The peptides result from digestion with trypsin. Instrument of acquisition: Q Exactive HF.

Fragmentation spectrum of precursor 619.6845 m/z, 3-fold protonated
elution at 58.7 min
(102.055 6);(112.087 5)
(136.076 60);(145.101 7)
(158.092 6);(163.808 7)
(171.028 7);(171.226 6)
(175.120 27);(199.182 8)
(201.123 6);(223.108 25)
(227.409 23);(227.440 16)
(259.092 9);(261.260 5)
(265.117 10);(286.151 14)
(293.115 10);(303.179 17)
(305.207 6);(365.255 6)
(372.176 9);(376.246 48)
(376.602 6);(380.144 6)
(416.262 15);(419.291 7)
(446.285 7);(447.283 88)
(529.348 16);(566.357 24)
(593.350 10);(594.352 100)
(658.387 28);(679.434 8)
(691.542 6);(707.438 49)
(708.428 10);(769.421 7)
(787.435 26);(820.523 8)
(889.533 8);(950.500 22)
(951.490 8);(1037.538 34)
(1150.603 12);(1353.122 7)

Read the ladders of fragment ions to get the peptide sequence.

A neutral mass of 1856.032 Da follows from the precursor at m/z 619.6845 with charge 3+.

y ladder from the C-terminus, baseline water + proton = 19.018:
y1 175.120: +156.102 = R
y2 303.179: +128.059 = Q
y3 416.262: +113.083 = L/I
y4 529.348: +113.086 = L/I
y5 658.387: +129.039 = E
y6 787.435: +129.048 = E
y7 950.500: +163.065 = Y
y8 1037.538: +87.038 = S
y9 1150.603: +113.065 = L/I
The gap from the last y ion to the whole peptide (MH+) is 706.44, which corresponds to a gap that this step does not resolve

Take a proton (1.007) as the start and read the b series from the N-terminus:
b1 376.246: +375.239 = A with the terminal +304.21
b2 447.283: +71.037 = A
b3 594.352: +147.069 = F
b4 707.438: +113.086 = L/I
b5 820.523: +113.085 = L/I

Assigned peptide (+304.21)-AAFLLSYEELLQR, theoretical mass 1856.035 Da. The masses do not tell L from I, so that choice is not read from the ladders.

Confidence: very strong, 99%
Fragment ions:
y1	175.12
y2	303.18
y3	416.26
y4	529.35
y5	658.39
y6	787.44
y7	950.50
y8	1037.54
y9	1150.60
b1	376.25
b2	447.28
b3	594.35
b4	707.44
b5	820.52
y1-NH3	158.09
y2-NH3	286.15
y6-H2O	769.42
b6-H2O	889.53
a2	419.29
a3	566.36
LS internal	201.12
EE internal	259.09
YE-CO internal	265.12
YE internal	293.12
EEL internal	372.18
SYE internal	380.14
imm. E	102.06
imm. R-NH3	112.09
imm. Y	136.08